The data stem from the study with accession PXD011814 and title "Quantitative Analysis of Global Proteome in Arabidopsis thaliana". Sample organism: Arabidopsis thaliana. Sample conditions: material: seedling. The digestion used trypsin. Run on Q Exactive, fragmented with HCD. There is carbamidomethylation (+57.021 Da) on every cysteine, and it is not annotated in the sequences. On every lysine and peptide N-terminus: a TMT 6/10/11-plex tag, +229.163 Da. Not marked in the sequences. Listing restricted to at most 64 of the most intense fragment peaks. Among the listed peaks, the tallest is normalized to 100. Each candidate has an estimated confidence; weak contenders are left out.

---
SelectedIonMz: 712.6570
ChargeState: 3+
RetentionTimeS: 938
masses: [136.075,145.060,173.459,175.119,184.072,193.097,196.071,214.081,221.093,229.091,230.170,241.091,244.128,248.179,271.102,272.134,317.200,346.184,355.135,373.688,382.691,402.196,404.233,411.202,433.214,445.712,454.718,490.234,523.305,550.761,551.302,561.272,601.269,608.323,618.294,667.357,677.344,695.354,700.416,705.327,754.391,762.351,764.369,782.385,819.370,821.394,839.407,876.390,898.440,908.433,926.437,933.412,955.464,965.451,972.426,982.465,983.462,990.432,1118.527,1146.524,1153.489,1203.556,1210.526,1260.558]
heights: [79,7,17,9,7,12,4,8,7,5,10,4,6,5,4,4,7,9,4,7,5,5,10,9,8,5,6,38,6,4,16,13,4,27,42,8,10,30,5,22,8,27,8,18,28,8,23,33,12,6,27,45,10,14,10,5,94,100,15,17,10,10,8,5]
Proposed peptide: SSFGSSGSGYGGGGGSGAGSGNR, 0.99
Elemental formula: C82[13C]4H131N28[15N]O35
Calculated monoisotopic mass: 2134.9467 Da
Share of listed intensity explained: 89%
Backbone bonds with an ion: 21 of 22
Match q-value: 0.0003
Observed mass: 2134.949 Da
Order not shown by the fragments: G21-N22
Identified fragments: 175.119 y1 | 346.184 y3 | 433.214 y4 | 490.234 y5 | 561.272 y6 | 618.294 y7 | 705.327 y8 | 762.351 y9 | 819.370 y10 | 876.390 y11 | 933.412 y12 | 990.432 y13 | 1153.489 y14 | 1210.526 y15 | 317.200 b1 | 404.233 b2 | 551.302 b3 | 608.323 b4 | 695.354 b5 | 782.385 b6 | 839.407 b7 | 926.437 b8 | 983.462 b9 | 1146.524 b10 | 1203.556 b11 | 1260.558 b12 | 272.134 y2-17 | 601.269 y7-17 | 972.426 y13-18 | 677.344 b5-18 | 764.369 b6-18 | 821.394 b7-18 | 908.433 b8-18 | 965.451 b9-18 | 523.305 a3 | 667.357 a5 | 754.391 a6 | 898.440 a8 | 955.464 a9 | 1118.527 a10 | 145.060 int. GS | 193.097 int. GY-28 | 221.093 int. GY | 229.091 int. GGGG | 136.075 imm(Y) | 230.170 cleaved tag